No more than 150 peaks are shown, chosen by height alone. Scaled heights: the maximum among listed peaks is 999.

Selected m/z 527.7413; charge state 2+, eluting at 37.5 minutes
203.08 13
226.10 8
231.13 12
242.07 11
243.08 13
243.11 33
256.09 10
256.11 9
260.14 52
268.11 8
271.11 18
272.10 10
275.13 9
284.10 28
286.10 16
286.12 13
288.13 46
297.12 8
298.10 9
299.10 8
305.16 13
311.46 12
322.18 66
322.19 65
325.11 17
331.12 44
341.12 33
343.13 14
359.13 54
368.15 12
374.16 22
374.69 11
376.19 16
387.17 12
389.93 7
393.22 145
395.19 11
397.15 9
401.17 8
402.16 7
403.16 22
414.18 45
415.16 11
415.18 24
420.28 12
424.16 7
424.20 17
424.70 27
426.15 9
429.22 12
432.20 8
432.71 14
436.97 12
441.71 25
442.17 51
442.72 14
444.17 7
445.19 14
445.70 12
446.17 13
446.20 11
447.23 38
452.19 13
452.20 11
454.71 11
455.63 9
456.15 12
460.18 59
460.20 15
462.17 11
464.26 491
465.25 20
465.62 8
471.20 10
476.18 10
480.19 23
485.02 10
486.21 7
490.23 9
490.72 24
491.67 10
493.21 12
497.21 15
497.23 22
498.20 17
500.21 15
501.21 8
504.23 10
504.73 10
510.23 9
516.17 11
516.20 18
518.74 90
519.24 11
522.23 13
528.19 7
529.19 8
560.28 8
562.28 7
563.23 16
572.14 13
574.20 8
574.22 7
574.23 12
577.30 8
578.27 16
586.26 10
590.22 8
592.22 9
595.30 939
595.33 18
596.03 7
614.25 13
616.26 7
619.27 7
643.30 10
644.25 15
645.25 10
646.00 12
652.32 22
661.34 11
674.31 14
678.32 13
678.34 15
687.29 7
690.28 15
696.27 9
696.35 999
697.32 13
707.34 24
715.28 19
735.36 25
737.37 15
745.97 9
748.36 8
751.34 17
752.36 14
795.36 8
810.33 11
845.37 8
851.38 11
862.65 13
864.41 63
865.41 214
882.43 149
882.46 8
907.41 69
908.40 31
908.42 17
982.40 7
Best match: GDWTMAAFR
Reliability: confident
Modifications: none
Calculated monoisotopic mass: 1053.4702 Da
Precursor mass error: -2.0 ppm
Share of listed intensity explained: 69%
Cleavages seen: 6 of 8
Species: Caulobacter vibrioides
Precursor neutral mass: 1053.468 Da
Ions assigned: 696.35 (y6) | 595.30 (y5) | 464.26 (y4) | 865.41 (y7-NH3) | 882.43 (y7) | 393.22 (y3) | 518.74 (precursor-H2O^2+) | 322.19 (y2) | 864.41 (y7-H2O) | 460.18 (b4) | 359.13 (b3) | 260.14 (int. WT-CO) | 442.17 (b4-H2O) | 288.13 (int. WT) | 447.23 (y4-NH3) | 341.12 (b3-H2O) | 441.71 (y7^2+) | 490.72 (y8-NH3^2+) | 403.16 (int. DWT) | 715.28 (b7-H2O) | 578.27 (y5-NH3) | 376.19 (y3-NH3) | 644.25 (b6-H2O) | 678.34 (y6-H2O) | 432.71 (y7-H2O^2+) | 203.08 (int. MA) | 305.16 (y2-NH3) | 519.24 (precursor-H2O^2+ M+1) | 645.25 (b6-H2O M+1) | 490.23 (y8-H2O^2+)

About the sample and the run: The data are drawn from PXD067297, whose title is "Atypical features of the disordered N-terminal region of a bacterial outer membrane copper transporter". The sample was obtained from Caulobacter vibrioides NA1000. Peptides were produced with trypsin as the protease. Spectra were acquired on timsTOF Pro.